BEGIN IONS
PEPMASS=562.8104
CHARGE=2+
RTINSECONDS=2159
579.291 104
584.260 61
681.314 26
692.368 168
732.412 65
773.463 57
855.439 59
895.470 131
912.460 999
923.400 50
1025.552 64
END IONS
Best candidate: VIGYIEFQR [99%]
PTMs: none
Theoretical neutral mass: 1123.6026 Da
Intensity explained: 78%
Bond coverage: 5 of 8
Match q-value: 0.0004
Precursor neutral mass: 1123.606 Da
Specificity: one end was not made by the enzyme
Residues whose order the peaks leave open: E6-R9
Peak labels: 579.291 is y4; 692.368 is y5; 855.439 is y6; 912.460 is y7; 1025.552 is y8

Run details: The sample was sourced from Arabidopsis thaliana. Recorded for this sample: strain: Col-0; time: 2.5 weeks growth; medium: soil, 16 hour photoperiod. The digestion used trypsin. The peptides were measured on Q Exactive.